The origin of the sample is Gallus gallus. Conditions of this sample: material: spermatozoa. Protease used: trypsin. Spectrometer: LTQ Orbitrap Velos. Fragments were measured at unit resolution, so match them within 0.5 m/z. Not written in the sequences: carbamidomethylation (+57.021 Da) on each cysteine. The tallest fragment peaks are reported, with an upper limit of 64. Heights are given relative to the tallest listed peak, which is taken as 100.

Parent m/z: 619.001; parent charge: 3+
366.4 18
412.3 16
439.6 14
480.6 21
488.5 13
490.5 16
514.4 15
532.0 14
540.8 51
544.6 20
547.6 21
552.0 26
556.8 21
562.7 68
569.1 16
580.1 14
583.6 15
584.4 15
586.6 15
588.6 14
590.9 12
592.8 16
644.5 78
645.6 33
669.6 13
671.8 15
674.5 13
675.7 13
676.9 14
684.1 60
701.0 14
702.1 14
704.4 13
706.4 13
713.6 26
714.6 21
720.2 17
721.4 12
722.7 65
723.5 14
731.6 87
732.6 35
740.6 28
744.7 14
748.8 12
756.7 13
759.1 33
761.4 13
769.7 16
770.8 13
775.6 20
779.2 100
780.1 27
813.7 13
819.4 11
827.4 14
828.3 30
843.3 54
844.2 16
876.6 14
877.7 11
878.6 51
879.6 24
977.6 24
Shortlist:
  GLKLTFDTTFSPNTGKK - almost certain
Chemical formula: C84H135N21O26; Calculated monoisotopic mass: 1853.9887 Da; Bonds covered: 9 of 16; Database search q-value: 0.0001; Source protein: Non-selective voltage-gated ion channel VDAC2 (VDAC2, A0A8V0ZPZ5); Observed mass: 1853.981 Da; Residues the ladder does not order: G1-L2, T5-D7, N13-K17
Annotation: 490.5 (y(9) 2+); 540.8 (y(10) 2+); 547.6 (y(5)); 562.7 (y(15) 3+ or b(10) 2+); 644.5 (y(6)); 645.6 (y(6) isotope); 722.7 (y(13) 2+); 731.6 (y(7)); 732.6 (y(7) isotope); 775.6 (b(7)); 779.2 (y(14) 2+); 843.3 (y(15) 2+); 876.6 (b(8)); 878.6 (y(8)); 879.6 (y(8) isotope); 977.6 (b(9))